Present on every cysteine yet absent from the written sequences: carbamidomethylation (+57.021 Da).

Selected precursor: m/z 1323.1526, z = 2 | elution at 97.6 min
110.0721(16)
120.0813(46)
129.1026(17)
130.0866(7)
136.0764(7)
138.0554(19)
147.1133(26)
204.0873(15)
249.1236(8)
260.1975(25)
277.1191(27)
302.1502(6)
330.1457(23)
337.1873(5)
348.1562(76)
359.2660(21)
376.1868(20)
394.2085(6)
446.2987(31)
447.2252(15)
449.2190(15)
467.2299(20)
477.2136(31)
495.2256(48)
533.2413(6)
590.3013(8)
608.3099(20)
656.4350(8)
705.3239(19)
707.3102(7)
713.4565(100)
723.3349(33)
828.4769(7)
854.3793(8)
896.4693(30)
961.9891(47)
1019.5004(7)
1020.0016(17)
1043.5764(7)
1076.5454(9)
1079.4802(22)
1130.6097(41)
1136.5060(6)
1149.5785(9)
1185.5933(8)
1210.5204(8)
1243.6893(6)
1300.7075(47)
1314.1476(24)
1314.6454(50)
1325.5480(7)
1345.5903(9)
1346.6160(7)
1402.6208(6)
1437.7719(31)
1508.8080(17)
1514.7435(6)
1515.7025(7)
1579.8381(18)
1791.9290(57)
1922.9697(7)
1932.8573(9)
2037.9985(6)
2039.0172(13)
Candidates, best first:
- EFAFIDMPDAAHGISSQDGPLSVLK [99%]
Calculated monoisotopic mass: 2644.2843 Da; Matched intensity: 88%; Cleavages seen: 20 of 24; Species: Homo sapiens
Peak labels:
| m/z | ion |
|---|---|
| 147.1133 | y1 |
| 260.1975 | y2 |
| 359.2660 | y3 |
| 446.2987 | y4 |
| 656.4350 | y6 |
| 713.4565 | y7 |
| 828.4769 | y8 |
| 1043.5764 | y10 |
| 1130.6097 | y11 |
| 1243.6893 | y12 |
| 1300.7075 | y13 |
| 1437.7719 | y14 |
| 1508.8080 | y15 |
| 1579.8381 | y16 |
| 1791.9290 | y18 |
| 896.4693 | y18^2 |
| 1922.9697 | y19 |
| 961.9891 | y19^2 |
| 2037.9985 | y20 |
| 1019.5004 | y20^2 |
| 1149.5785 | y22^2 |
| 277.1191 | b2 |
| 348.1562 | b3 |
| 495.2256 | b4 |
| 608.3099 | b5 |
| 723.3349 | b6 |
| 854.3793 | b7 |
| 1345.5903 | b12 |
| 1402.6208 | b13 |
| 1515.7025 | b14 |
| 1932.8573 | b18 |
| 129.1026 | y1-H2O |
| 130.0866 | y1-NH3 |
| 330.1457 | b3-H2O |
| 477.2136 | b4-H2O |
| 590.3013 | b5-H2O |
| 705.3239 | b6-H2O |
| 249.1236 | a2 |
| 467.2299 | a4 |
| 1314.1476 | p-H2O^2 |
| 1314.6454 | p-NH3^2 |
| 376.1868 | int. FID |
| 447.2252 | int. AFID |
| 110.0721 | immonium H |
| 120.0813 | immonium F |
| 1020.0016 | y20^2 isotope |
| 2039.0172 | y20 isotope |

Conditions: The analysed material came from Homo sapiens. Conditions of this sample: material: kidney tissue; method: LC-MS/MS, Q Exactive HF. The proteins underwent trypsin digestion. How were the ions fragmented? By HCD.